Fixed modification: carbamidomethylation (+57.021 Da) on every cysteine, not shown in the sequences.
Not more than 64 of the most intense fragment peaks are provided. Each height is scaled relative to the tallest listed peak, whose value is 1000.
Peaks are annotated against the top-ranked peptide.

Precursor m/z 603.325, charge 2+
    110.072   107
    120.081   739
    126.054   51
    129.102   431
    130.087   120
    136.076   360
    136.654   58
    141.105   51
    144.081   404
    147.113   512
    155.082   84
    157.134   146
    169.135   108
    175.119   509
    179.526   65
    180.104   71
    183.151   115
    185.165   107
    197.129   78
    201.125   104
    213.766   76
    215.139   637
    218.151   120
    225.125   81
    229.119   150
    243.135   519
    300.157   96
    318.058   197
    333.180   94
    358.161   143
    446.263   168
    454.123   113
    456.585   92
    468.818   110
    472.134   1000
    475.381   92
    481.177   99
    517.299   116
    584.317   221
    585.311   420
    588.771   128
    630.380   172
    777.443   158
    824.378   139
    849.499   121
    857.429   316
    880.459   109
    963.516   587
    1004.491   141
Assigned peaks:
147.11 → y1
218.15 → y2
333.18 → y3
446.26 → y4
517.30 → y5
630.38 → y6
777.44 → y7
963.52 → y9
243.14 → b2
358.16 → b3
129.10 → y1-H2O
130.09 → y1-NH3
201.13 → y2-NH3
225.13 → b2-H2O
215.14 → a2
229.12 → int. ID
300.16 → int. AID
120.08 → immonium F
Assignment: LEDAFLAIDAK
Chance of being right: 99%
Modified residues: none
Formula: C55H88N12O18
Share of listed intensity explained: 47%
Cleavages seen: 9 of 10
Protein: Protein phosphatase 1G (PPM1G, O15355)
Location: 94-104
Stretches of unproven order: L1-E2

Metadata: Source organism: Homo sapiens. Fragmented by HCD.